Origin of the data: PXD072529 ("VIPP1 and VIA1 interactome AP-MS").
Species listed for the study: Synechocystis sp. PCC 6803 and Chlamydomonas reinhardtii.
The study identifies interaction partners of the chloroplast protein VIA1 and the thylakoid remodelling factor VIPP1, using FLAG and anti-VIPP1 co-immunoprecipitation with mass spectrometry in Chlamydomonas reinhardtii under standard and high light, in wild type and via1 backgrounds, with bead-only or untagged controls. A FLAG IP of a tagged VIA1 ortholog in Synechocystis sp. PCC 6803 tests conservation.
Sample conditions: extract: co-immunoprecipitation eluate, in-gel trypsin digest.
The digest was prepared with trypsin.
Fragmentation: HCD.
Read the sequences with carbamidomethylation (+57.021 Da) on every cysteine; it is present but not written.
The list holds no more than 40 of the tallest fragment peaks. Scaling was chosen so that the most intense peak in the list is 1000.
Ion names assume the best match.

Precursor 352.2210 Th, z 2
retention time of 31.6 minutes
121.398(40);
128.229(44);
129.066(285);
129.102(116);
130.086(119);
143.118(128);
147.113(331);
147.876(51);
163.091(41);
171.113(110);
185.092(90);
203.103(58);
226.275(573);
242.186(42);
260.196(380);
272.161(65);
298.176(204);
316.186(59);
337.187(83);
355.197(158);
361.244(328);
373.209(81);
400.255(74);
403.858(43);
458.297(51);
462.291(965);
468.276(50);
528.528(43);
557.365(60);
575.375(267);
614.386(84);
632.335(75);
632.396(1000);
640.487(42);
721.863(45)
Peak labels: 129.066 (b2), 129.102 (y1-H2O), 130.086 (y1-NH3), 143.118 (int GI-CO), 147.113 (y1), 171.113 (int GI), 185.092 (int TT-H2O), 203.103 (int TT), 242.186 (y2-H2O), 260.196 (y2), 272.161 (int GIT), 298.176 (int ITT-H2O), 316.186 (int ITT), 361.244 (y3), 373.209 (int GITT), 462.291 (y4), 557.365 (y5-H2O), 575.375 (y5), 614.386 (y6-H2O), 632.396 (y6)
Candidates:
1. AGITTLK - 0.99
Mods: none
Chemical formula: C31H58N8O10
Calculated mass: 702.4276 Da
Matched intensity: 77%
Taxon: Chlamydomonas reinhardtii